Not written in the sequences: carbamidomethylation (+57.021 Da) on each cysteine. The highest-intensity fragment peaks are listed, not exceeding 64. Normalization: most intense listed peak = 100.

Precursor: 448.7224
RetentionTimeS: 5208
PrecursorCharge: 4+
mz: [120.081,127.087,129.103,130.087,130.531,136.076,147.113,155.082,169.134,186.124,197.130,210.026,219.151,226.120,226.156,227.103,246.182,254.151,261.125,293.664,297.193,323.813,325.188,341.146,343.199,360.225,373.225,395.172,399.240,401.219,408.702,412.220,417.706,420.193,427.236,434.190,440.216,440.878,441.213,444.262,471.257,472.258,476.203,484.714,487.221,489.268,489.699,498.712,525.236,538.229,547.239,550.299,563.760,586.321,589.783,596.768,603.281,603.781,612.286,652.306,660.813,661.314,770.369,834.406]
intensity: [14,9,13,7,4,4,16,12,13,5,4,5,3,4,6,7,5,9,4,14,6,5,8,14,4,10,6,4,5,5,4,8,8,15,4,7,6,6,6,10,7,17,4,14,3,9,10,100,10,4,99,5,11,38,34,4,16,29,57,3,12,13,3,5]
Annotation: none made
Top candidate: unknown
Neutral mass: 1790.860 Da

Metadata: Sample organism: Homo sapiens. Recorded for this sample: strain: A375 melanoma cell line; material: cells; extract: streptavidin enrichment of biotinylated proteins. The protease used was trypsin. Fragmentation: HCD; instrument: Q Exactive.